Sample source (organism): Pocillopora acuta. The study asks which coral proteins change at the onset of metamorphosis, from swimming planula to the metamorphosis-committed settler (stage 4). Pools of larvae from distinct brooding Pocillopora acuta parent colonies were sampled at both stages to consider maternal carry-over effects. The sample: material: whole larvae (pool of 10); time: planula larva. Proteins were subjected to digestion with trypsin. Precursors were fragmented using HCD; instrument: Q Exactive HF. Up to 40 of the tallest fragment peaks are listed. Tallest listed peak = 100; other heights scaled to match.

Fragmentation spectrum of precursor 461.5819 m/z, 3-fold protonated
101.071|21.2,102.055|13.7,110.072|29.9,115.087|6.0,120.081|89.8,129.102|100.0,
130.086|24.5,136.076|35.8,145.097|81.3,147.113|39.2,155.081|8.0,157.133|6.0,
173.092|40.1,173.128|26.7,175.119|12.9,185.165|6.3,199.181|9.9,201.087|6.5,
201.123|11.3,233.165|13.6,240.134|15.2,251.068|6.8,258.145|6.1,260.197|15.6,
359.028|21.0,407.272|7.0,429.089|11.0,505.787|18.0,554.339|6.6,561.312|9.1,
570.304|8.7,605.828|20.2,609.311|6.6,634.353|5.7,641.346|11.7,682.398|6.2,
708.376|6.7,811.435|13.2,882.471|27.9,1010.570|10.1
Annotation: {"147.113": "y1", "260.197": "y2", "554.339": "y4", "682.398": "y5", "811.435": "y6", "882.471": "y7", "1010.570": "y8", "505.787": "y8++", "570.304": "y9++", "605.828": "y10++", "641.346": "y11++", "173.092": "b2", "129.102": "y1-H2O", "130.086": "y1-NH3", "155.081": "b2-H2O", "145.097": "a2", "201.087": "int AE", "240.134": "int EK-H2O", "258.145": "int EK", "101.071": "immonium Q", "102.055": "immonium E", "120.081": "immonium F"}
Peptide call: TAAEKAEQFFLK (prob. 0.99)
Modifications: none
Chemical formula: C64H99N15O19
Monoisotopic mass: 1381.7242 Da
Error: -0.2 ppm
Matched intensity: 72%
Cleavages seen: 10 of 11
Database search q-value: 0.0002
From protein: Uncharacterized protein (PMEA_00004180, A0AAU9WF40)
Neutral mass: 1381.724 Da